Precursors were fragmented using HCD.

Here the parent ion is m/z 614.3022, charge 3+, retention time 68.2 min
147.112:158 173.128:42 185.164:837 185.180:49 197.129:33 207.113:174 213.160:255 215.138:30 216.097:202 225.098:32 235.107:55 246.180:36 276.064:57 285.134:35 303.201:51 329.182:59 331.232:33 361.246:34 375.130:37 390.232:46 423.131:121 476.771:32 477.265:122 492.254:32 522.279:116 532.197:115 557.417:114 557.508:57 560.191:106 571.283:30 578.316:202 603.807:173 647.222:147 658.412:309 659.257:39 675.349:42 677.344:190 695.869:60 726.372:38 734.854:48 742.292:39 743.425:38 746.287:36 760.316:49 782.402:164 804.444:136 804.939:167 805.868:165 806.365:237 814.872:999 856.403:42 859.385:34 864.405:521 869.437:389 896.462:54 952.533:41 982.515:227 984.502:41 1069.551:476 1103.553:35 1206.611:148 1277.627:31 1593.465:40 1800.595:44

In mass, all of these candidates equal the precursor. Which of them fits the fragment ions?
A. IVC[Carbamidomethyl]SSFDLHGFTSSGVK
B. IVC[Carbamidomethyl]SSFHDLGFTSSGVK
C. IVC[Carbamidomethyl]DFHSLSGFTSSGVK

The answer is C. Matching the b and y ions to the spectrum gives 11 for A, 11 for B and 18 for C.

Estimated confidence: secure
Ion assignments: y1 at 147.112, a2 at 185.164, b2 at 213.160, internal-HS at 225.098, y2 at 246.180, internal-C[Carbamidomethyl]D at 276.064, internal-FH at 285.134, y3 at 303.201, internal-VC[Carbamidomethyl]D at 375.130, y4 at 390.232, internal-C[Carbamidomethyl]DF at 423.131, y5 at 477.265, internal-C[Carbamidomethyl]DFH at 560.191, y6 at 578.316, y12 2+ at 603.807, y13 2+ at 677.344, y14 2+ at 734.854, y8 at 782.402, y15-H2O 2+ at 805.868, y15-NH3 2+ at 806.365, y15 2+ at 814.872, b7 at 859.385, y16 2+ at 864.405, y9 at 869.437, y10 at 982.515, y11 at 1069.551, y12 at 1206.611